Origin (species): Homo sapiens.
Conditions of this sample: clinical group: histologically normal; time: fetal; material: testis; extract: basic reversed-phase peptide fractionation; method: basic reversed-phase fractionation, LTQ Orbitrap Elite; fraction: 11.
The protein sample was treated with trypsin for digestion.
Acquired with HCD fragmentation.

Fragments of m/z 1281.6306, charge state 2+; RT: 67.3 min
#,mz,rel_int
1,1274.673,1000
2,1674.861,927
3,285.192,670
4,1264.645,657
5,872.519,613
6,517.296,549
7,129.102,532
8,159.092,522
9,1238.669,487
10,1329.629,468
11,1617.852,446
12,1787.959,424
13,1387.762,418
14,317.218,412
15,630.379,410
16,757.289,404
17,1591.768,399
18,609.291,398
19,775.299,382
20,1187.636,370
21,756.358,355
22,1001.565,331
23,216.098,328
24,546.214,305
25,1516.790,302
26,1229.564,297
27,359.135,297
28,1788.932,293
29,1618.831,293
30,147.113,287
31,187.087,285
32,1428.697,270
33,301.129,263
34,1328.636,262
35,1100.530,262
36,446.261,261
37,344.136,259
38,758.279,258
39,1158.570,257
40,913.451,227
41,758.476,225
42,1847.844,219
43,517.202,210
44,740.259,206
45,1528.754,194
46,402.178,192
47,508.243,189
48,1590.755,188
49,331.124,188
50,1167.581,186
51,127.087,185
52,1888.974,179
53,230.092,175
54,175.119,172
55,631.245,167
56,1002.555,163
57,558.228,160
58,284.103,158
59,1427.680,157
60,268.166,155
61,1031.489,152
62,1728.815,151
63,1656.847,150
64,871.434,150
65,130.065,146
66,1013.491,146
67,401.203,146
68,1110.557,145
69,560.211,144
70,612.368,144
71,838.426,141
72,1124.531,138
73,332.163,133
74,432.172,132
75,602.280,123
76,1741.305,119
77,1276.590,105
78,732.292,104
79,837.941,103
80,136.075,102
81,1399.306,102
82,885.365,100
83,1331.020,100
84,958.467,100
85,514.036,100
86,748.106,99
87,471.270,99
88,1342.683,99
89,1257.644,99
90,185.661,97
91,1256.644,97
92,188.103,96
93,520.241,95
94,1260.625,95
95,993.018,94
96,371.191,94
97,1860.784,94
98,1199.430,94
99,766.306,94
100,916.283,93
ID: [Carbamyl]-WNTDNTLGTEISWENKLAEGLK (0.99)
PTMs: carbamylation on the N-terminus | Chemical formula: C112H172N30O39 | Calculated mass: 2561.2398 Da | Precursor mass error: +2.7 ppm | Source protein: Non-selective voltage-gated ion channel VDAC3 (VDAC3, Q9Y277) | Protein's organism: Homo sapiens | Precursor neutral mass: 2561.247 Da
Fragment matches:
- 129.102: y1-H2O
- 147.113: y1
- 159.092: immonium W
- 188.103: int(NT-CO)
- 216.098: int(NT)
- 230.092: b1
- 317.218: y3
- 331.124: int(NTD)
- 344.136: b2
- 371.191: int(LAEG)
- 401.203: int(LGTE)
- 432.172: int(TDNT)
- 446.261: y4
- 517.202: int(SWEN)
- 517.296: y5
- 560.211: b4
- 612.368: y6-H2O
- 630.379: y6
- 757.289: b6-H2O
- 758.279: b6-NH3
- 758.476: y7
- 775.299: b6
- 837.941: y15++
- 872.519: y8
- 993.018: y18-H2O++
- 1001.565: y9
- 1158.570: y21-NH3++
- 1187.636: y10
- 1256.644: y11-H2O
- 1257.644: y11-NH3
- 1274.673: y11
- 1387.762: y12
- 1516.790: y13
- 1617.852: y14
- 1656.847: y15-H2O
- 1674.861: y15
- 1787.959: y16
- 1888.974: y17